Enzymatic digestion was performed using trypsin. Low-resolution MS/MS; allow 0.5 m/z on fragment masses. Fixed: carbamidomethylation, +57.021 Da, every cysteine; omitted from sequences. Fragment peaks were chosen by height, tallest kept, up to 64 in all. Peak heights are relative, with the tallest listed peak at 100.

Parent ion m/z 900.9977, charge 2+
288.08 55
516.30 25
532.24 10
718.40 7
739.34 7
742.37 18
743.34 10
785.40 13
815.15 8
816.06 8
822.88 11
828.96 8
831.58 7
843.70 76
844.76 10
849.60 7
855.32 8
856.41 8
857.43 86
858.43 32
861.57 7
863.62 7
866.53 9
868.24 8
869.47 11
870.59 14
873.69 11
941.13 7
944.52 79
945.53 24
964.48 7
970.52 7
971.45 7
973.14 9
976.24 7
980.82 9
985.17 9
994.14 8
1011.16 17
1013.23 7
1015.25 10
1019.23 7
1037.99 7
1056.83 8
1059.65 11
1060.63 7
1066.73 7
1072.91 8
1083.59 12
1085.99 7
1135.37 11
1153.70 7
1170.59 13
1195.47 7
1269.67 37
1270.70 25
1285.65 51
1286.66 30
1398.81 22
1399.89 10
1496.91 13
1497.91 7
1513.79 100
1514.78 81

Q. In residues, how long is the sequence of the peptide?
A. 15 residues.

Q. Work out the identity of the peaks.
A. y2 +LR = 288.08, y4 +LD = 516.30, y6 +SD = 718.40, y7 +L = 831.58, y8 +I = 944.52, y9 +D = 1059.65, y11 +PL = 1269.67, y14^2 +IFR = 843.70, b4 = 532.24, b6 +PL = 742.37, b7 +D = 857.43, b8 +I = 970.52, b9 +L = 1083.59, b10 +S = 1170.59, b11 +D = 1285.65, b12 +L = 1398.81, b13 +D = 1513.79, b10-NH3 = 1153.70, b6 13C = 743.34, b7 13C = 858.43, y8 13C = 945.53, y9 13C = 1060.63, y11 13C = 1270.70, b11 13C = 1286.66, b12 13C = 1399.89, b13 13C = 1514.78

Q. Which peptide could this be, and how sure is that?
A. {"DIFRPLDILSDLDLR": 0.99}